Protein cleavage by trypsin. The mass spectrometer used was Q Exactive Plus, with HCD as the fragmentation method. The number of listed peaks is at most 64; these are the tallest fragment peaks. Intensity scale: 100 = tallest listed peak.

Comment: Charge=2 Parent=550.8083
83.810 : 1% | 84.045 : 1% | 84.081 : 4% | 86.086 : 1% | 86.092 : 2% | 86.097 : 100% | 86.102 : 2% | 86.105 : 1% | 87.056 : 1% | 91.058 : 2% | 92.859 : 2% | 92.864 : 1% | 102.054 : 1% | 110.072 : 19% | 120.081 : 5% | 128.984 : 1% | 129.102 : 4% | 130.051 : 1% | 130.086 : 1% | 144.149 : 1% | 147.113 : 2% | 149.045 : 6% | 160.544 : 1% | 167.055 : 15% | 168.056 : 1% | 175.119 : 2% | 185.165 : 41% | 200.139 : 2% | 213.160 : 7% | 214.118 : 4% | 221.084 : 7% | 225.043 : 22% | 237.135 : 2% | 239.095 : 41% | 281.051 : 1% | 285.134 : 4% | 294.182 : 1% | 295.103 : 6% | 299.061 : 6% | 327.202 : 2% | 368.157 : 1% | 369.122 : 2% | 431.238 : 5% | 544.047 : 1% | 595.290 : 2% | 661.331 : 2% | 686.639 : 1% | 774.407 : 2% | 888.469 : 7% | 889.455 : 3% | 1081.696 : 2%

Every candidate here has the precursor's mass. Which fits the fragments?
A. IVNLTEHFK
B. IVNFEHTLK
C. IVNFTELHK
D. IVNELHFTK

IVNLTEHFK, option A. How many b and y ions match? 8 for A, 5 for B, 5 for C and 5 for D.

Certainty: secure, 98%
Ions assigned: Imm-E-18 = 84.045 | Imm-K-17 = 84.081 | Imm-L/I = 86.097 | Imm-N = 87.056 | Imm-E = 102.054 | Imm-H = 110.072 | Imm-F = 120.081 | y1-18 = 129.102 | y1-17 = 130.086 | y1 = 147.113 | a2 = 185.165 | b2 = 213.160 | int(VN) = 214.118 | int(HF) = 285.134 | y2 = 294.182 | b3 = 327.202 | int(TEH) = 368.157 | y3 = 431.238 | y5 = 661.331 | y6 = 774.407 | y7 = 888.469